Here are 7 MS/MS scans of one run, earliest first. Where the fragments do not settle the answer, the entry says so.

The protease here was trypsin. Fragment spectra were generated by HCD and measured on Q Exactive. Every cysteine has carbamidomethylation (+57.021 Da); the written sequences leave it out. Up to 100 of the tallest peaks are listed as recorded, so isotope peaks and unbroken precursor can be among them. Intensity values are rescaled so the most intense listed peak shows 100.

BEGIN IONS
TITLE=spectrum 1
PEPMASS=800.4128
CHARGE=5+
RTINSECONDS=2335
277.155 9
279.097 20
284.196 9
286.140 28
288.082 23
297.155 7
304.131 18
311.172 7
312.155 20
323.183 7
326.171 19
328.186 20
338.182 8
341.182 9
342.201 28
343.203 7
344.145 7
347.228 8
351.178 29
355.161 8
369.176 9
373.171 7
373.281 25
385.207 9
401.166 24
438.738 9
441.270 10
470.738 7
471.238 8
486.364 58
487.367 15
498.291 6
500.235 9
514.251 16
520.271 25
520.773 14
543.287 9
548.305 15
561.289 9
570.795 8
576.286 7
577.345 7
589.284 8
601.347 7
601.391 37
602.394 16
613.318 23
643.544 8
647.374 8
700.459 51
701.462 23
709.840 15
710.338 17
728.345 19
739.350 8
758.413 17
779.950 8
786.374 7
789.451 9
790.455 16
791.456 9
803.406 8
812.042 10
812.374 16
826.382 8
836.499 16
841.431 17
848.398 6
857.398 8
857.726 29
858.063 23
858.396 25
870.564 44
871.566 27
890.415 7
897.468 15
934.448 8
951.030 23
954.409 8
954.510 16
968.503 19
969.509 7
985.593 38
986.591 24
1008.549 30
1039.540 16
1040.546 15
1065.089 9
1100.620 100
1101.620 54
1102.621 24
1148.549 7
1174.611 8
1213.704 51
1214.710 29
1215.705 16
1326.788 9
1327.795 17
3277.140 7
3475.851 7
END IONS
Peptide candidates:
1. KGNKDM(+15.99)IHVTYDGLYDDTHVGGHVLIDDGLVDLLIK at M+3, 0.99
Labelled peaks: internal DGL = 286.14, internal DDG = 288.08, internal LVD = 328.19, internal HVT = 338.18, internal LID = 342.20, internal LID iso1 = 343.20, internal IDD = 344.15, internal HVGG = 351.18, y3 = 373.28, internal DGLV = 385.21, internal IDDG = 401.17, internal VLID = 441.27, b8++ = 470.74, b8++ iso1 = 471.24, y4 = 486.36, y4 iso1 = 487.37, b9++ = 520.27, b9++ iso1 = 520.77, b5 = 543.29, b10++ = 570.80, y5 = 601.39, y5 iso1 = 602.39, y6 = 700.46, y6 iso1 = 701.46, b12++ = 709.84, b12++ iso1 = 710.34, b7-NH3 = 786.37, b7 = 803.41, b23+++ = 857.40, b23+++ iso1 = 857.73, b23+++ iso2 = 858.06, b23+++ iso3 = 858.40, y8 = 870.56, y8 iso1 = 871.57, b24+++ = 890.42, y9 = 985.59, y9 iso1 = 986.59, b9 = 1039.54, b9 iso1 = 1040.55, y20++ = 1065.09, y10 = 1100.62, y10 iso1 = 1101.62, y10 iso2 = 1102.62, y11 = 1213.70, y11 iso1 = 1214.71, y11 iso2 = 1215.71, y12 = 1326.79, y12 iso1 = 1327.80

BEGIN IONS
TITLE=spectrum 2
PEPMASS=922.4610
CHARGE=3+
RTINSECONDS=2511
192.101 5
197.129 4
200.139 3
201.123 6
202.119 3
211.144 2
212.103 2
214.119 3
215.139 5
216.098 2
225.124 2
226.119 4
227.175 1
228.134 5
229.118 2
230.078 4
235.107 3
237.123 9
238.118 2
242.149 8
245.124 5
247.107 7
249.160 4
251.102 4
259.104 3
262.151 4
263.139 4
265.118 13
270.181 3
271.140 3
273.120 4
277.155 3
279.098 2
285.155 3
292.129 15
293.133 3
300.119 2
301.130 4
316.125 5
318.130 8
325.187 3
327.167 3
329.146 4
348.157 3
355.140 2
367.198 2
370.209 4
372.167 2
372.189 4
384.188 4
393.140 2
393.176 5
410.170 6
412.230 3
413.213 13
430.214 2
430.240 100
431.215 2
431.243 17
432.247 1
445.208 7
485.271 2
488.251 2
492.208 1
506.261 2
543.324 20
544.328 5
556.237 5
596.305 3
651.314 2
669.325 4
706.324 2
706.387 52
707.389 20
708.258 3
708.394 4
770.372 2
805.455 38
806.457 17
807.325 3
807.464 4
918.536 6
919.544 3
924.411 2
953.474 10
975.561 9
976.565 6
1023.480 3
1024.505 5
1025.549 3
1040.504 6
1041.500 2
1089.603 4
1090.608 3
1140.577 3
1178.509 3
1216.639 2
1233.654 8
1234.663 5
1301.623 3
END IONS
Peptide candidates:
1. YTYQLTGNVVNDYGSNGLVYIPASR at M+1, 0.98
Labelled peaks: internal LT-H2O = 197.13, internal IP = 211.14, internal NV = 214.12, internal LT = 215.14, internal ND = 230.08, a2 = 237.12, internal QL = 242.15, y2-NH3 = 245.12, b2-H2O = 247.11, internal YI-CO = 249.16, internal DY-CO = 251.10, internal GSN = 259.10, y2 = 262.15, internal VY = 263.14, b2 = 265.12, internal GLV = 270.18, internal GNV = 271.14, internal TGN = 273.12, internal YI = 277.16, internal DY = 279.10, internal NGL = 285.16, internal YQ = 292.13, internal YQ iso1 = 293.13, internal GSNG = 316.13, internal VND = 329.15, internal GNVV = 370.21, internal TGNV = 372.19, internal NDY = 393.14, internal TYQ = 393.18, b3-H2O = 410.17, y4-H2O = 412.23, y4-NH3 = 413.21, y4 = 430.24, y4 iso1 = 431.24, y4 iso2 = 432.25, internal VNDY = 492.21, internal TYQL = 506.26, y5 = 543.32, y5 iso1 = 544.33, b4 = 556.24, b5-H2O = 651.31, b5 = 669.33, y6 = 706.39, y6 iso1 = 707.39, y6 iso2 = 708.39, b6 = 770.37, y7 = 805.46, y7 iso1 = 806.46, y7 iso2 = 807.46, y8 = 918.54, y8 iso1 = 919.54, b8-NH3 = 924.41, y9 = 975.56, y9 iso1 = 976.57, b9-NH3 = 1023.48, b9 = 1040.50, b9 iso1 = 1041.50, y10 = 1089.60, y10 iso1 = 1090.61, y12-NH3 = 1216.64, y12 = 1233.65, y12 iso1 = 1234.66

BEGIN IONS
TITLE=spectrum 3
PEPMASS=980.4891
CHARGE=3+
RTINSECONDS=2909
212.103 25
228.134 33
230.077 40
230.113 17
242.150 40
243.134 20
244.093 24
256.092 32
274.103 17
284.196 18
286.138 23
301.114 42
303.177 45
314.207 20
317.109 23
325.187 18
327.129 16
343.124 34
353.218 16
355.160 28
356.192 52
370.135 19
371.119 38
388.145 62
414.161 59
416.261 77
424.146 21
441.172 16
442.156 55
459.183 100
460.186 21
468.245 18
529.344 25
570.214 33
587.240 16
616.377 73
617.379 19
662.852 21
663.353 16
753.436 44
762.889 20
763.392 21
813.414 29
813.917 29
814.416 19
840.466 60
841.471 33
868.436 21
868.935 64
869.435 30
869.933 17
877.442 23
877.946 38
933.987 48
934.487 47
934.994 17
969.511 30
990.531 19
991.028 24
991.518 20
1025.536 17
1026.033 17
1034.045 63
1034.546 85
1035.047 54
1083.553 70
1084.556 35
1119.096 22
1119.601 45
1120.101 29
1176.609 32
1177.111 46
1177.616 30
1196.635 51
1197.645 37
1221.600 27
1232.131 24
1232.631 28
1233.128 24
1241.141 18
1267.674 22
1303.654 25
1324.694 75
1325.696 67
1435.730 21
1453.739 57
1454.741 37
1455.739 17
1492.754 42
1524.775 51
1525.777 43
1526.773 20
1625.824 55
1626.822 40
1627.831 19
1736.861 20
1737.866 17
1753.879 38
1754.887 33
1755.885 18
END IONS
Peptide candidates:
1. ASDNAQDGISLIQTAEGALNESHSILQR at M+1, 0.99
Labelled peaks: internal QT-H2O = 212.10, internal LN = 228.13, internal DN = 230.08, internal QT = 230.11, internal IQ = 242.15, internal QD = 244.09, b3-H2O = 256.09, b3 = 274.10, internal DGI = 286.14, internal DNA = 301.11, y2 = 303.18, internal ISL = 314.21, internal SDN = 317.11, internal GALN = 356.19, b4-H2O = 370.14, b4-NH3 = 371.12, b4 = 388.15, y3 = 416.26, b5-H2O = 441.17, b5-NH3 = 442.16, b5 = 459.18, b5 iso1 = 460.19, y4 = 529.34, b6-NH3 = 570.21, b6 = 587.24, y5 = 616.38, y5 iso1 = 617.38, y12++ = 662.85, y12++ iso1 = 663.35, y6 = 753.44, y14++ = 762.89, y14++ iso1 = 763.39, y15++ = 813.41, y15++ iso1 = 813.92, y15++ iso2 = 814.42, y7 = 840.47, y7 iso1 = 841.47, y16-H2O++ = 868.44, y16-NH3++ = 868.94, y16-NH3++ iso1 = 869.44, y16-NH3++ iso2 = 869.93, y16++ = 877.44, y16++ iso1 = 877.95, y17++ = 933.99, y17++ iso1 = 934.49, y17++ iso2 = 934.99, y8 = 969.51, y18++ = 990.53, y18++ iso1 = 991.03, y19-NH3++ = 1025.54, y19-NH3++ iso1 = 1026.03, y19++ = 1034.05, y19++ iso1 = 1034.55, y19++ iso2 = 1035.05, y9 = 1083.55, y9 iso1 = 1084.56, y21++ = 1119.10, y21++ iso1 = 1119.60, y21++ iso2 = 1120.10, y22++ = 1176.61, y22++ iso1 = 1177.11, y22++ iso2 = 1177.62, y10 = 1196.64, y10 iso1 = 1197.65, y23-NH3++ = 1232.13, y23-NH3++ iso1 = 1232.63, y23-NH3++ iso2 = 1233.13, y11 = 1267.67, y12 = 1324.69, y12 iso1 = 1325.70, y13-H2O = 1435.73, y13 = 1453.74, y13 iso1 = 1454.74, y13 iso2 = 1455.74, y14 = 1524.78, y14 iso1 = 1525.78, y14 iso2 = 1526.77, y15 = 1625.82, y15 iso1 = 1626.82, y15 iso2 = 1627.83, y16-NH3 = 1736.86, y16-NH3 iso1 = 1737.87, y16 = 1753.88, y16 iso1 = 1754.89, y16 iso2 = 1755.89

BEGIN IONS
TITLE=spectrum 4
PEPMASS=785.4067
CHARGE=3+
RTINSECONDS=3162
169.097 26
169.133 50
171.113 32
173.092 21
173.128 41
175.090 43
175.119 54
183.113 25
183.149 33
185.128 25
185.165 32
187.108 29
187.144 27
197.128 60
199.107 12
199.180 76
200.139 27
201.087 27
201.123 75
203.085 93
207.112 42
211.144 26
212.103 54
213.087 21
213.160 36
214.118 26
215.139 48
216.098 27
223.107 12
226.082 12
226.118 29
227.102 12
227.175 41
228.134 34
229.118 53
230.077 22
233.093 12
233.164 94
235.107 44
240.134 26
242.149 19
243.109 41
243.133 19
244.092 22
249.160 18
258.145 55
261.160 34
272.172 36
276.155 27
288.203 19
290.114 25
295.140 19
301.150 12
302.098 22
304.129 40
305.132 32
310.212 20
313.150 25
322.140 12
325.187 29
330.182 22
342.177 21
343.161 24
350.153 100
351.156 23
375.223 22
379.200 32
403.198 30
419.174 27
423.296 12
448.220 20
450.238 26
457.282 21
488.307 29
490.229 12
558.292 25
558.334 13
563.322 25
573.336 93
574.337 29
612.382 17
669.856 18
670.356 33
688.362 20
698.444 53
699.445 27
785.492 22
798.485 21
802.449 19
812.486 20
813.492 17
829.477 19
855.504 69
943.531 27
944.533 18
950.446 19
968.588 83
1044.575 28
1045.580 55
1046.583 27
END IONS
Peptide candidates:
1. MAFISFSVNPNTTMNPLLVEK at M+1, 0.85
Labelled peaks: a2 = 175.09, b2 = 203.09, y2-H2O = 258.15, y2 = 276.16, b3 = 350.15, b3 iso1 = 351.16, y3 = 375.22, y4 = 488.31, y12-H2O++ = 669.86, y12-NH3++ = 670.36, y6 = 698.44, y6 iso1 = 699.45, y7 = 812.49, y7 iso1 = 813.49, y8 = 943.53, y8 iso1 = 944.53, y9 = 1044.58, y9 iso1 = 1045.58, y9 iso2 = 1046.58

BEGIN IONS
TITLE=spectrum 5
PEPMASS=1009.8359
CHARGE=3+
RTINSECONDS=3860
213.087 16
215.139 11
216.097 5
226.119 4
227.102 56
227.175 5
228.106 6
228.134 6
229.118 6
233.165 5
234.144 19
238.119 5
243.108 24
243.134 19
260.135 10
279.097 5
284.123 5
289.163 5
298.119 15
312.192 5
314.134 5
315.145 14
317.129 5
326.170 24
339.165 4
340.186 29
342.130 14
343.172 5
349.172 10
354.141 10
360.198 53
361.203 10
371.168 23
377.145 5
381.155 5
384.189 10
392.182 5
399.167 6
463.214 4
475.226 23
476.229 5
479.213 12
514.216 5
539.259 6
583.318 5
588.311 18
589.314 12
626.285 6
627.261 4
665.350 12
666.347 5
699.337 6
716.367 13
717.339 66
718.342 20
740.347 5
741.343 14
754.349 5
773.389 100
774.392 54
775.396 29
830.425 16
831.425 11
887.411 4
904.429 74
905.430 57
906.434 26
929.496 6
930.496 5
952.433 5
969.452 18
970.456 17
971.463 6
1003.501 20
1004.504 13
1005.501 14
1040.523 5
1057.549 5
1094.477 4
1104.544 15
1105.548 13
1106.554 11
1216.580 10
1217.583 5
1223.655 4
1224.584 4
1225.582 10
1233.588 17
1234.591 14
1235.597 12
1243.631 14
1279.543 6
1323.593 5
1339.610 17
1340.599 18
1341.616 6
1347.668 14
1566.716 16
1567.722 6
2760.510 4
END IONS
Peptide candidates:
1. GANQPASQELDLDPEILETVMGQLDANR at M+3, 0.99
Labelled peaks: internal DP = 213.09, internal EL-CO = 215.14, internal SQ = 216.10, internal QP = 226.12, internal PE = 227.10, internal IL = 227.18, internal PE iso1 = 228.11, internal LD = 229.12, y4++ = 238.12, b3 = 243.11, internal EL = 243.13, y2 = 289.16, internal MGQ = 317.13, internal LDP = 326.17, internal PEI = 340.19, internal DPE = 342.13, y3-NH3 = 343.17, b4-NH3 = 354.14, y3 = 360.20, y3 iso1 = 361.20, b4 = 371.17, internal QPAS = 384.19, y4 = 475.23, y4 iso1 = 476.23, b6 = 539.26, y5 = 588.31, y5 iso1 = 589.31, b7 = 626.29, y6-NH3 = 699.34, y6 = 716.37, b8 = 754.35, y7 = 773.39, y7 iso1 = 774.39, y7 iso2 = 775.40, y8-NH3 = 887.41, y8 = 904.43, y8 iso1 = 905.43, y8 iso2 = 906.43, y9 = 1003.50, y9 iso1 = 1004.50, y9 iso2 = 1005.50, b11-NH3 = 1094.48, y10 = 1104.54, y10 iso1 = 1105.55, y10 iso2 = 1106.55, b12 = 1224.58, b12 iso1 = 1225.58, y11 = 1233.59, y11 iso1 = 1234.59, y11 iso2 = 1235.60, b13 = 1339.61

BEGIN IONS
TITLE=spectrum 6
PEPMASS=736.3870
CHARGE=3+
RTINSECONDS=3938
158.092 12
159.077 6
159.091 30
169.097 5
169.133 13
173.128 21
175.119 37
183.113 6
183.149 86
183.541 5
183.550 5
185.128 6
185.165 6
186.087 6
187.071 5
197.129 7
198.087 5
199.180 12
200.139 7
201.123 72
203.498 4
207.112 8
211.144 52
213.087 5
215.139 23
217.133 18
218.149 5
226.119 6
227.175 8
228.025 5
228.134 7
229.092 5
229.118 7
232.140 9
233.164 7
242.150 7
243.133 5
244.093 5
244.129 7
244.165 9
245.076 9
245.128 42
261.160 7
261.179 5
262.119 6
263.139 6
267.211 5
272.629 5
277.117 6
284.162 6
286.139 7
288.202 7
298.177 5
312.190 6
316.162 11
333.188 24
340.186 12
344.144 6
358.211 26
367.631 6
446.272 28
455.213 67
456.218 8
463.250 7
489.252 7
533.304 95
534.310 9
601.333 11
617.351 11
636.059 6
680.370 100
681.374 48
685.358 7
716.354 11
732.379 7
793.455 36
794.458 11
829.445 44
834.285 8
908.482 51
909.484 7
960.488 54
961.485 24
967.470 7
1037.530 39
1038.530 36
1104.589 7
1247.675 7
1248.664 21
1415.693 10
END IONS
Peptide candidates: no confident match

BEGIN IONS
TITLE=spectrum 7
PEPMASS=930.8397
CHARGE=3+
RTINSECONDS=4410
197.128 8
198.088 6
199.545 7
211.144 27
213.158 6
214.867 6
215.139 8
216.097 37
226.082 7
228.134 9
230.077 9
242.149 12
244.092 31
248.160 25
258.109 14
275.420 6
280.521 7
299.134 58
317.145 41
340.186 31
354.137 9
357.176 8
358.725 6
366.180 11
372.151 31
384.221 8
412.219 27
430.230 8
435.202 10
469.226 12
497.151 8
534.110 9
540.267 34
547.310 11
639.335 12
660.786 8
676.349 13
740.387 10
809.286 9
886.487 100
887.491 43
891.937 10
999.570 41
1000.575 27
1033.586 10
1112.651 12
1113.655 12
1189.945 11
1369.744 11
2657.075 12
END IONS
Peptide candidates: unassigned